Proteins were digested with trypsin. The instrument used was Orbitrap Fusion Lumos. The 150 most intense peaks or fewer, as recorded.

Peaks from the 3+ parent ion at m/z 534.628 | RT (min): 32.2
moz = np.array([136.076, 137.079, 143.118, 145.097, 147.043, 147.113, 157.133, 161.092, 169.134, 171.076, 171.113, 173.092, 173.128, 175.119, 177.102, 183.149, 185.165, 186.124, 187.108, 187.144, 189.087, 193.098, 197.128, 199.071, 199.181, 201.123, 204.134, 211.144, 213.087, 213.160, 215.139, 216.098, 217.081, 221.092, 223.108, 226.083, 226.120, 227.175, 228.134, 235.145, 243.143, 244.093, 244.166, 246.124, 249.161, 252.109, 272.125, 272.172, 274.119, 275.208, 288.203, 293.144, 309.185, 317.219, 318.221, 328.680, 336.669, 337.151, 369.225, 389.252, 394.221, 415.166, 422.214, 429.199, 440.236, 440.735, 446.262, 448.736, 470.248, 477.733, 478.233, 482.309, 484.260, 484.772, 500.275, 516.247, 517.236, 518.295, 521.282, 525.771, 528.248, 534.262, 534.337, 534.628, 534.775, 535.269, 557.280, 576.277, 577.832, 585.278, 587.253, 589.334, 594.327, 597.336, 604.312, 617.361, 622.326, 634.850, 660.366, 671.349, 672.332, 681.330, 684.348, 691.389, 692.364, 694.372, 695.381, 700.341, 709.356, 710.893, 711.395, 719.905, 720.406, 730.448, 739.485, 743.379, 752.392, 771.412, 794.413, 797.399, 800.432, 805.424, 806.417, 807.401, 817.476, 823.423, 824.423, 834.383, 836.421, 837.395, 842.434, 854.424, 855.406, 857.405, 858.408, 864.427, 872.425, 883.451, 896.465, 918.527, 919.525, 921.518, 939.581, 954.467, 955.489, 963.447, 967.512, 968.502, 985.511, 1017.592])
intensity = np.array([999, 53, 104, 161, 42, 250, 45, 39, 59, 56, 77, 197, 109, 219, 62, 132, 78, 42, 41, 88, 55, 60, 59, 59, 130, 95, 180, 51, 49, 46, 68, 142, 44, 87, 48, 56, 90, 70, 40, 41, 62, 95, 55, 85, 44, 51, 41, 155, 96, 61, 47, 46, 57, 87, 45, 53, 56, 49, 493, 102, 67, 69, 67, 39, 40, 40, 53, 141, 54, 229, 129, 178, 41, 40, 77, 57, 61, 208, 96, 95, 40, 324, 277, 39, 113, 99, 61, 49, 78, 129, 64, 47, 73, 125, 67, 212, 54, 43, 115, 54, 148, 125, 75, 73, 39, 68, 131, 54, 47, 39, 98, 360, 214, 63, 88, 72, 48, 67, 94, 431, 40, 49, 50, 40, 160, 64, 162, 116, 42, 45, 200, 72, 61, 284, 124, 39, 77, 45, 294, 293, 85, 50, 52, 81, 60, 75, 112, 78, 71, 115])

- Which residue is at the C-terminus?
  Lysine, K.

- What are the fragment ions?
  y(1) +K at 147.11 | y(2) +K at 275.21 | y(3) +N at 389.25 | y(4) +E at 518.30 | y(5) +V at 617.36 | y(5)++ at 309.19 | y(6) +L at 730.45 | y(7) +S at 817.48 | y(8) +T at 918.53 | y(9) +V at 1017.59 | y(10)++ +H at 577.83 | y(11)++ +N at 634.85 | y(12)++ +L at 691.39 | y(13)++ +G at 719.91 | b(2) +YG at 221.09 | b(5) +LNH at 585.28 | b(5)++ at 293.14 | b(6) +V at 684.35 | b(8) +TS at 872.43 | b(9) +L at 985.51 | y(13)-H2O++ at 710.89 | y(13)-NH3++ at 711.40 | b(8)-H2O at 854.42 | b(8)-NH3 at 855.41 | b(9)-H2O++ at 484.26 | a(2) at 193.10 | a(5) at 557.28 | precursor+++ at 534.63 | int(GLNH) at 422.21 | Imm-Y at 136.08 | Imm-Y iso1 at 137.08 | y(13)++ iso1 at 720.41 | y(8) iso1 at 919.53

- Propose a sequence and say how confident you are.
  1) YGLNHVTSLVENKK, probability 99%

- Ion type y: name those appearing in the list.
  y1, y2, y3, y4, y5, y6, y7, y8, y9, y10, y11, y12 and y13.

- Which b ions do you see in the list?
  b2, b5, b6, b8 and b9.